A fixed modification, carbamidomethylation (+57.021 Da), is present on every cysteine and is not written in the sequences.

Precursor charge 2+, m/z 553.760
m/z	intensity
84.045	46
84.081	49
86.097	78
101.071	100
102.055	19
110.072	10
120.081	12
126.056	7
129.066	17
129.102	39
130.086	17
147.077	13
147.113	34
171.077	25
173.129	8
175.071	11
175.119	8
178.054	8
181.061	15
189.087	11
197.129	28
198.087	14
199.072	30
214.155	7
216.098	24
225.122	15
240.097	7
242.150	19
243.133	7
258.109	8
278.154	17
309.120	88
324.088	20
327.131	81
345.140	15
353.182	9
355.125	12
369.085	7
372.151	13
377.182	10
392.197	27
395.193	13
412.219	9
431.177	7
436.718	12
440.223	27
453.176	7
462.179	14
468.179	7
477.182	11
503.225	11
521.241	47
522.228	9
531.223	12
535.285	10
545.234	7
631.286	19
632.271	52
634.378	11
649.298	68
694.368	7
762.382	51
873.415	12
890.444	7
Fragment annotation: y1 +K = 147.113; y2 +M = 278.154; y3 +N = 392.197; y4 +E = 521.241; y5 +Q = 649.298; y6 +I = 762.382; y7 +Q = 890.444; b3 +ESQ = 345.140; y1-H2O = 129.102; y1-NH3 = 130.086; y4-H2O = 503.225; y5-H2O = 631.286; y5-NH3 = 632.271; y7-NH3 = 873.415; y7-H2O++ = 436.718; b2-H2O = 199.072; b3-H2O = 327.131; a1 = 102.055; a2 = 189.087; internal SQ-H2O = 198.087; internal QI-CO = 214.155; internal SQ = 216.098; internal QE-H2O = 240.097; internal QI = 242.150; internal QE = 258.109; internal QEN = 372.151; Imm-E-H2O = 84.045; Imm-K-NH3 = 84.081; Imm-L/I = 86.097; Imm-Q = 101.071
Proposed sequence: ESQIQENMK (0.99)
Modifications: none; Intensity explained: 66%; Backbone bonds with an ion: 7 of 8; Organism: Arabidopsis thaliana; Neutral mass: 1105.505 Da

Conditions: Sampled organism(s): Arabidopsis thaliana. Cleaved with trypsin.